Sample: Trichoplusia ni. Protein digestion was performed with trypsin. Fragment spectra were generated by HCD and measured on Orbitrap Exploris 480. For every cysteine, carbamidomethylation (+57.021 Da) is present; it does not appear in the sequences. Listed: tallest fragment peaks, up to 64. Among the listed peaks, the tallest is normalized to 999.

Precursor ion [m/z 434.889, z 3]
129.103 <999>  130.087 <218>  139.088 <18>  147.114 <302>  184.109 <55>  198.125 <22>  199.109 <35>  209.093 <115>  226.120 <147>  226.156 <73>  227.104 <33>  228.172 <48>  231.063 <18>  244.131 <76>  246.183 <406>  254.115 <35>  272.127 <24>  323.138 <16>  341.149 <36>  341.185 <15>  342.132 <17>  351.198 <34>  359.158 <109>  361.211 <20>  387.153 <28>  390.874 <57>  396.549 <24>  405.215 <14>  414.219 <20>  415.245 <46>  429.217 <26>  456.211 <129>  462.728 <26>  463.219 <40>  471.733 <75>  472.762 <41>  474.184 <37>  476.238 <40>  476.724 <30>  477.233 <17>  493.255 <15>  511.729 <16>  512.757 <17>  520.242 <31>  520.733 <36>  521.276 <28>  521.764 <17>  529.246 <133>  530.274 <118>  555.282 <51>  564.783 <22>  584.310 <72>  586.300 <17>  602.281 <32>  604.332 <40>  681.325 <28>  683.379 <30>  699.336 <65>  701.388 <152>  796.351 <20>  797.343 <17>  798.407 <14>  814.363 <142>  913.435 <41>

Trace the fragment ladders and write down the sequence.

Neutral precursor mass: 1301.645 Da, from m/z 434.889 at charge 3+.

y series from the C-terminal end, starting value H2O + H+ (19.018):
y1 147.114: +128.096 = K
y2 246.183: +99.069 = V
y3 361.211: +115.028 = D
y4 476.238: +115.027 = D
y5 604.332: +128.094 = K
y6 701.388: +97.056 = P
Spacing between the final y ion and MH+: 601.26 = an unassigned stretch

Beginning at a proton (1.007), read the b ions from the N-terminus:
b2 244.131: +243.124 = a gap (could be D + K, or R + S, in either order)
b3 359.158: +115.027 = D
b4 474.184: +115.026 = D
b5 602.281: +128.097 = K
b6 699.336: +97.055 = P

From these steps alone: (243.124 Da)DDKPKDDVK.

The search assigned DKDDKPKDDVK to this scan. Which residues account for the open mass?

- DK: calculated 243.122, observed 243.124
Whole peptide: calculated 1301.646 Da, measured 1301.645.

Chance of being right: 0.99
Fragment assignments: 147.114 -> y1, 246.183 -> y2, 361.211 -> y3, 476.238 -> y4, 604.332 -> y5, 701.388 -> y6, 351.198 -> y6(2+), 415.245 -> y7(2+), 472.762 -> y8(2+), 530.274 -> y9(2+), 396.549 -> y10(3+), 244.131 -> b2, 359.158 -> b3, 474.184 -> b4, 602.281 -> b5, 699.336 -> b6, 414.219 -> b7(2+), 471.733 -> b8(2+), 529.246 -> b9(2+), 129.103 -> y1-H2O, 130.087 -> y1-NH3, 228.172 -> y2-H2O, 683.379 -> y6-H2O, 521.764 -> y9-NH3(2+), 226.120 -> b2-H2O, 227.104 -> b2-NH3, 341.149 -> b3-H2O, 342.132 -> b3-NH3, 681.325 -> b6-H2O, 405.215 -> b7-H2O(2+), 462.728 -> b8-H2O(2+), 463.219 -> b8-NH3(2+), 520.242 -> b9-H2O(2+), 520.733 -> b9-NH3(2+), 429.217 -> prec-NH3(3+), 226.156 -> internal KP, 231.063 -> internal DD, 341.185 -> internal DKP, 456.211 -> internal DDKP, 555.282 -> internal PKDDV